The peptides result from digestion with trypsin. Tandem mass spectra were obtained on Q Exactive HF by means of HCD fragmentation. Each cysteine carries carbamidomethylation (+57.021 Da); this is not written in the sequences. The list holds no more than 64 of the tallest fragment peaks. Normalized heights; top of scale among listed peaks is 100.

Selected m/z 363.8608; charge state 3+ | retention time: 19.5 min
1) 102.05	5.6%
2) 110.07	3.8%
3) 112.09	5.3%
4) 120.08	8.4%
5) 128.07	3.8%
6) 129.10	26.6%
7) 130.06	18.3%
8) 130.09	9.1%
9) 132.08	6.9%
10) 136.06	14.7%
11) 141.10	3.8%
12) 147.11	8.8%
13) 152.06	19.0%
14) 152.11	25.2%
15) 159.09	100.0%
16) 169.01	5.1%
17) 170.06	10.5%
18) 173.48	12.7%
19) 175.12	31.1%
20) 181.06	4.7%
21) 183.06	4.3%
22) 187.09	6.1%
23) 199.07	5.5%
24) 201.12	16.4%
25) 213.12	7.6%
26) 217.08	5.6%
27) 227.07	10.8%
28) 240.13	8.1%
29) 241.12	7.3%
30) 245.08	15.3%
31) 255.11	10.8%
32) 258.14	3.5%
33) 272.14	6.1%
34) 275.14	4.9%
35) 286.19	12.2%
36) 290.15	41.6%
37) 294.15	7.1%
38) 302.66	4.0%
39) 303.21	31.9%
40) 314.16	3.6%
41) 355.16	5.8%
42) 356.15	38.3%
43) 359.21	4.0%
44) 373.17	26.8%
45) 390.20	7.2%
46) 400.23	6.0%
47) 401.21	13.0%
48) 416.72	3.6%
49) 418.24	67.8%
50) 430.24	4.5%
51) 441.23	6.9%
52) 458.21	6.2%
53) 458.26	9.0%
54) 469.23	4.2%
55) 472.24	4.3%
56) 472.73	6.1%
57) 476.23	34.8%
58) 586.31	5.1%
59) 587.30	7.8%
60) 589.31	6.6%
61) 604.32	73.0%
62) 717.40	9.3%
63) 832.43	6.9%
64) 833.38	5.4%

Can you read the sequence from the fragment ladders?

The precursor ion (m/z 363.8608, charge 3+) has a neutral mass of 1088.561 Da.

From the C-terminus, the y series, with water plus one proton (19.018) as its origin:
y1 147.11: +128.09 = K
y2 303.21: +156.10 = R
y3 418.24: +115.03 = D
y4 604.32: +186.08 = W
y5 717.40: +113.08 = L/I
y6 832.43: +115.03 = D
From the last y ion to the intact peptide (MH+): 257.14 = a gap (could be E + K, or R + T, in either order)

b ions: N-terminus first, starting mass one proton (1.007):
b2 258.14: +257.13 = a gap (could be A + W, or E + K, or R + T, in either order)
b3 373.17: +115.03 = D

These singly charged ions give only part of the sequence: [257.13 Da]DLWDRK. Any L could be I.

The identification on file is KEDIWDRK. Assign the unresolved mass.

KE accounts for the 257.13 gap (calc. 257.138).
Calculated mass 1088.561 Da; observed 1088.561 Da.

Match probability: 99%
Fragment assignments:
102.05  imm. E
112.09  imm. R-NH3
129.10  y1-H2O+
130.09  y1-NH3+
147.11  y1+
152.11  y2++
159.09  imm. W
187.09  b3++
217.08  internal-ED-CO
227.07  internal-ED-H2O
240.13  b2-H2O+
241.12  b2-NH3+
245.08  internal-ED
258.14  b2+
272.14  internal-DR
286.19  y2-NH3+
294.15  y4-NH3++
302.66  y4++
303.21  y2+
355.16  b3-H2O+
356.15  b3-NH3+
359.21  y5++
373.17  b3+
400.23  y3-H2O+
401.21  y3-NH3+
416.72  y6++
418.24  y3+
458.21  internal-WDR
469.23  b4-NH3+
472.24  b7++
586.31  y4-H2O+
587.30  y4-NH3+
604.32  y4+
717.40  y5+
832.43  y6+